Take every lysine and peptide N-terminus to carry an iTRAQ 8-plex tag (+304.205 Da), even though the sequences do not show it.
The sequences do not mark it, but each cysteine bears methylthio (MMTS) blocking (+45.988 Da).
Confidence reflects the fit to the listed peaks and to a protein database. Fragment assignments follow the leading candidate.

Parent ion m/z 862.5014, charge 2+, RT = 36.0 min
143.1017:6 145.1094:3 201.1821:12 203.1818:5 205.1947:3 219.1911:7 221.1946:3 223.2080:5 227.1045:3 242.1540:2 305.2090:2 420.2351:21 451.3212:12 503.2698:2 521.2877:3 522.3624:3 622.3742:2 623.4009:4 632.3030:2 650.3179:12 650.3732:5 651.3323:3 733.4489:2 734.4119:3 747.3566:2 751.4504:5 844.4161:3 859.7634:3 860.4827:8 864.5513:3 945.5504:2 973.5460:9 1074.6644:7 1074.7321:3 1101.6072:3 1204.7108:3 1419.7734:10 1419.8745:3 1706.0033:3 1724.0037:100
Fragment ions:
451.32,y1
522.36,y2
623.40,y3
751.45,y4
864.55,y5
1074.66,y7
420.24,b1
521.29,b2
650.32,b3
860.48,b5
973.55,b6
1101.61,b7
733.45,y4-H2O
503.27,b2-H2O
945.55,a6
1724.00,parent
305.21,cleaved tag
First choice: DTEPLIQTAK [confident]
Modifications: only the fixed ones | Theoretical neutral mass: 1722.9977 Da | Matched intensity: 68% | Bonds covered: 8 of 9 | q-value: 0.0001 | Taxon: Homo sapiens | Neutral mass: 1722.988 Da | Order not fixed by the main ion series: P4-L5

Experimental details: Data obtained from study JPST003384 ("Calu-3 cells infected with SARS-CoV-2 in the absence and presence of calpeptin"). The sample material stems from Homo sapiens. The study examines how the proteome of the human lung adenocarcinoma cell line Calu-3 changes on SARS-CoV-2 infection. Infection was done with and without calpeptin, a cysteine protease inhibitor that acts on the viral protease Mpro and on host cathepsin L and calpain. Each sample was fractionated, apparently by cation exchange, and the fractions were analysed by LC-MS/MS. Sample details: strain: Calu-3; material: cells. enzyme=trypsin. These spectra were measured on TripleTOF 5600.